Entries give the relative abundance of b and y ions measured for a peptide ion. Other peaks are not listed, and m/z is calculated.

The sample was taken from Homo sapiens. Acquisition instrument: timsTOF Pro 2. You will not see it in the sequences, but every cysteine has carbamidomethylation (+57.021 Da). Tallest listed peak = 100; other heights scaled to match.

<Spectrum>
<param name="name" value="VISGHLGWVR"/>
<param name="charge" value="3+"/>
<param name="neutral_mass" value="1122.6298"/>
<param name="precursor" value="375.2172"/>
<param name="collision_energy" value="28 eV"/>
<mzs>911.485 850.457 824.453 767.431 630.372 517.288 512.788 494.272 460.267 456.246 412.730 384.219</mzs>
<intensities>21 12 26 10 62 100 20 6 10 41 43 29</intensities>
<ion>"y8" "b8" "y7" "y6" "y5" "y4" "y9 2+" "b5" "y3" "y8 2+" "y7 2+" "y6 2+"</ion>
</Spectrum>

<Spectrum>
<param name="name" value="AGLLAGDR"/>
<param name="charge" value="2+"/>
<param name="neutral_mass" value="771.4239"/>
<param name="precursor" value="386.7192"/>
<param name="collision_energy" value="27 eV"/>
<mzs>701.394 644.373 531.289 418.204 347.167</mzs>
<intensities>36 26 26 100 46</intensities>
<ion>"y7" "y6" "y5" "y4" "y3"</ion>
</Spectrum>

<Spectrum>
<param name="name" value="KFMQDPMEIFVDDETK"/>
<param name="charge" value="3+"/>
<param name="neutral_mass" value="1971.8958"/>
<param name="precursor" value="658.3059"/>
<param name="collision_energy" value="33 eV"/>
<mzs>1267.585 1226.561 1120.517 1095.521 1007.432 966.478 878.390 853.394 747.349 706.325 662.310 650.297 634.296 607.257 560.762 535.270 504.220 492.230 439.699 427.201 374.178</mzs>
<intensities>3 8 48 17 17 32 55 100 72 31 33 42 41 17 23 48 35 20 50 51 52</intensities>
<ion>"b10" "y10" "b9" "y9" "b8" "y8" "b7" "y7" "b6" "y6" "y11 2+" "b5" "b10 2+" "y5" "b9 2+" "b4" "b8 2+" "y4" "b7 2+" "y7 2+" "b6 2+"</ion>
</Spectrum>

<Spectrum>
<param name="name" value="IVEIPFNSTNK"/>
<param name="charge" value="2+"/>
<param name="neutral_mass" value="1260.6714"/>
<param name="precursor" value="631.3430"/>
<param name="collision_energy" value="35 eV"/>
<mzs>1148.595 1049.526 920.484 807.400 710.347 699.408 563.278 455.286 449.235 362.203 342.202 261.156 213.160</mzs>
<intensities>4 24 13 100 8 2 9 4 7 3 4 3 9</intensities>
<ion>"y10" "y9" "y8" "y7" "y6" "b6" "y5" "b4" "y4" "y3" "b3" "y2" "b2"</ion>
</Spectrum>

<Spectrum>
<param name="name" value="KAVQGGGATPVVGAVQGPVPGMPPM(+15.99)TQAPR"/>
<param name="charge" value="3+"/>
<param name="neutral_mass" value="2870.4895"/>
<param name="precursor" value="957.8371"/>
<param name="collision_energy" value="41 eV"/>
<mzs>1292.732 1198.571 1193.664 980.028 966.537 913.456 790.390 770.416 597.336 572.315</mzs>
<intensities>60 38 50 50 29 56 65 53 100 23</intensities>
<ion>"b15" "y11" "b14" "b22 2+" "b11" "y8" "y15 2+" "b9" "b14 2+" "y5"</ion>
</Spectrum>

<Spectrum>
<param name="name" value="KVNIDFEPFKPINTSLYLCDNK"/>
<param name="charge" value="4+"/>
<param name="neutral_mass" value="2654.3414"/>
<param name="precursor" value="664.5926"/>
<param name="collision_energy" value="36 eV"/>
<mzs>1340.651 1227.567 1218.652 1214.596 1113.525 1090.557 1012.477 1004.033 925.445 922.501 905.464 865.959 856.937 846.436 822.443 812.361 771.919 717.393 714.898 658.356 649.297 609.830 570.325 536.213 463.226 455.298 423.721 406.684 376.183 261.156</mzs>
<intensities>23 18 18 18 29 16 27 17 34 44 33 27 52 48 68 75 31 24 33 19 56 33 43 44 38 33 43 100 30 30</intensities>
<ion>"y11" "y10" "b10" "y20 2+" "y9" "b9" "y8" "b17 2+" "y7" "b16 2+" "y15 2+" "b15 2+" "y14 2+" "b7" "b14 2+" "y6" "b13 2+" "b6" "b12 2+" "b11 2+" "y5" "b10 2+" "b5" "y4" "y7 2+" "b4" "b7 2+" "y6 2+" "y3" "y2"</ion>
</Spectrum>

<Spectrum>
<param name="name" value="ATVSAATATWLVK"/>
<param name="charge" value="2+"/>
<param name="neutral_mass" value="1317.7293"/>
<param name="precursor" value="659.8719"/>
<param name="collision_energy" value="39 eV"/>
<mzs>1146.652 1073.563 1047.583 960.551 889.514 818.477 774.399 717.429 646.392 545.345 501.267 359.265 359.193</mzs>
<intensities>21 4 16 77 51 31 53 36 54 100 40 44 30</intensities>
<ion>"y11" "b11" "y10" "y9" "y8" "y7" "b9" "y6" "y5" "y4" "b6" "y3" "b4"</ion>
</Spectrum>

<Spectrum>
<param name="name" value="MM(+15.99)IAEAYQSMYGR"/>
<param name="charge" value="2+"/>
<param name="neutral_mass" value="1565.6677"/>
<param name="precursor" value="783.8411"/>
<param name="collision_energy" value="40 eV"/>
<mzs>1288.599 1175.515 1172.479 1104.478 975.435 954.406 904.398 826.347 741.335 663.284 613.276 592.247 526.244 463.204 395.204 392.167 279.083</mzs>
<intensities>44 86 19 30 68 67 58 16 53 34 100 54 39 75 23 8 54</intensities>
<ion>"y11" "y10" "b10" "y9" "y8" "b8" "y7" "b7" "y6" "b6" "y5" "b5" "y4" "b4" "y3" "b3" "b2"</ion>
</Spectrum>

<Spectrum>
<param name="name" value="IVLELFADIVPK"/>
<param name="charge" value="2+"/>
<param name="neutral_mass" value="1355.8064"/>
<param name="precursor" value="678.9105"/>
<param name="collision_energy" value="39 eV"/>
<mzs>1243.730 1144.661 1031.577 1014.587 902.535 901.503 789.451 786.476 715.439 642.382 571.345 568.370 456.318 455.286 343.234 326.244 244.166</mzs>
<intensities>25 56 100 26 69 17 69 13 50 56 48 28 71 34 39 54 58</intensities>
<ion>"y11" "y10" "y9" "b9" "y8" "b8" "y7" "b7" "b6" "y6" "y5" "b5" "y4" "b4" "y3" "b3" "y2"</ion>
</Spectrum>

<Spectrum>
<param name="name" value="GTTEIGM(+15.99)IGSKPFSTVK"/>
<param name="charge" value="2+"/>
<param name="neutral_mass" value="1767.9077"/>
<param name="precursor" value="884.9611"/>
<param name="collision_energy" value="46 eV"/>
<mzs>1267.672 1063.615 950.531 893.509 819.392 806.477 706.308 678.382 434.261 389.167</mzs>
<intensities>40 55 33 55 50 58 60 47 43 100</intensities>
<ion>"y12" "y10" "y9" "y8" "b8" "y7" "b7" "y6" "y4" "b4"</ion>
</Spectrum>

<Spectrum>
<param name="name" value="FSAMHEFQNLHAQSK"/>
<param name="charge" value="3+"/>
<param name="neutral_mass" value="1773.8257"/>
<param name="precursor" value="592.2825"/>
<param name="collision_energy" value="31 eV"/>
<mzs>1205.541 978.414 925.485 850.355 814.867 814.386 797.426 771.351 770.870 703.287 683.383 671.803 669.831 601.302 574.244 570.299 433.241 399.217</mzs>
<intensities>26 58 23 41 61 51 37 43 59 20 46 25 100 75 45 28 57 66</intensities>
<ion>"b10" "b8" "y8" "b7" "b14 2+" "y14 2+" "y7" "b13 2+" "y13 2+" "b6" "y6" "b11 2+" "y11 2+" "y10 2+" "b5" "y5" "y4" "y7 2+"</ion>
</Spectrum>

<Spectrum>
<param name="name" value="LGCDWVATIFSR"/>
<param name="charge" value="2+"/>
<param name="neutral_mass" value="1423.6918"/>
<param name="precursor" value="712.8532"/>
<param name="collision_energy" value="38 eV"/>
<mzs>1311.615 1254.594 1163.555 1094.563 1016.487 979.536 903.403 802.355 793.457 731.318 694.388 632.250 623.351 522.303 446.170 409.219 331.143 262.151</mzs>
<intensities>14 12 15 22 10 31 10 19 57 11 100 29 46 11 32 40 13 14</intensities>
<ion>"y11" "y10" "b10" "y9" "b9" "y8" "b8" "b7" "y7" "b6" "y6" "b5" "y5" "y4" "b4" "y3" "b3" "y2"</ion>
</Spectrum>

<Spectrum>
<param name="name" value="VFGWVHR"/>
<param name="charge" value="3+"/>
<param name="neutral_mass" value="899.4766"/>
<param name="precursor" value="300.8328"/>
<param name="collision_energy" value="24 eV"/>
<mzs>654.347 597.326 411.246 327.677 312.178</mzs>
<intensities>100 24 99 27 45</intensities>
<ion>"y5" "y4" "y3" "y5 2+" "y2"</ion>
</Spectrum>

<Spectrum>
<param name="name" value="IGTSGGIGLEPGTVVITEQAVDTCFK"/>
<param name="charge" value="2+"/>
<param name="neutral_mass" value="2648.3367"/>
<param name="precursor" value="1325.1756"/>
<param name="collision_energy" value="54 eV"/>
<mzs>1451.810 1338.726 1311.625 1198.541 885.468 769.355 756.425 670.286 643.341 586.320 454.212</mzs>
<intensities>100 61 24 49 34 83 81 70 39 79 64</intensities>
<ion>"b16" "b15" "y11" "y10" "b10" "y6" "b9" "y5" "b8" "b7" "y3"</ion>
</Spectrum>